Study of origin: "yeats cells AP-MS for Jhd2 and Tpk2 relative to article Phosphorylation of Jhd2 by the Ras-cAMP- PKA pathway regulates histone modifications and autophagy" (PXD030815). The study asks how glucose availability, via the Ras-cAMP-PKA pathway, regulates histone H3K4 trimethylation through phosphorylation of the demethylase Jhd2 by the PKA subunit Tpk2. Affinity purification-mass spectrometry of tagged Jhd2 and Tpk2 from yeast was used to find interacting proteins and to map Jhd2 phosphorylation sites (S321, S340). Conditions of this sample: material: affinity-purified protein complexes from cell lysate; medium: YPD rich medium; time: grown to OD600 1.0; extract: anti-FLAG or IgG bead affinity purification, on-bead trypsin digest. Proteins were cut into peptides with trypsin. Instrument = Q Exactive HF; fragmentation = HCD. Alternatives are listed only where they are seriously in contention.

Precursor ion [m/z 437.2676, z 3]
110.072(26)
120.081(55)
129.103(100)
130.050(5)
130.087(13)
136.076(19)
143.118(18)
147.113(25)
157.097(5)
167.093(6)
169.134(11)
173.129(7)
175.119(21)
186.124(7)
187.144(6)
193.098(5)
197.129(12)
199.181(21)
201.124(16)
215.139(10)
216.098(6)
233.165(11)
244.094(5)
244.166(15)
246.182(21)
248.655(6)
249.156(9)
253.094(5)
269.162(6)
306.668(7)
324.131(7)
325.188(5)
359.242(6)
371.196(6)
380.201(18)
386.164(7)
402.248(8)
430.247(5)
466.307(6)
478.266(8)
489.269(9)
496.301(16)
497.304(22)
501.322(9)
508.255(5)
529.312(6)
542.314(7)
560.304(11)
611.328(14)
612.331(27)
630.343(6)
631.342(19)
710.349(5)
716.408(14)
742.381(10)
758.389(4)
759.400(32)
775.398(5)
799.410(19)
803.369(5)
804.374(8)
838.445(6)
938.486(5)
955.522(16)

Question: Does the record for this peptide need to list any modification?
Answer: No modification to report.

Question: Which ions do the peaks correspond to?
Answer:
129.10: y1-H2O
130.09: y1-NH3
147.11: y1
169.13: b3-H2O(2+)
199.18: a2
246.18: y2
325.19: int(PVQ)
371.20: y7-H2O(2+)
380.20: y7(2+)
478.27: y9(2+)
489.27: y4
542.31: y10(2+)
560.30: y5
631.34: y6
742.38: y7-NH3
759.40: y7
938.49: y9-NH3
955.52: y9

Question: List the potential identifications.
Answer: LIKPVQAAQDVK (almost certain)

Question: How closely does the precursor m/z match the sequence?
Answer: The theoretical m/z is 437.2661, which gives an error of +3.4 ppm.

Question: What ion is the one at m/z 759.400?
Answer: m/z 759.400 is labelled y7, which refers to the last 7 residues (QAAQDVK), charge 1+.

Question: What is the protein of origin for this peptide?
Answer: Long-chain-fatty-acid--CoA ligase 1 (FAA1, P30624), residues 187 to 198.

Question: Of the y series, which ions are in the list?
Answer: y1, y2, y4, y5, y6, y7, y9 and y10.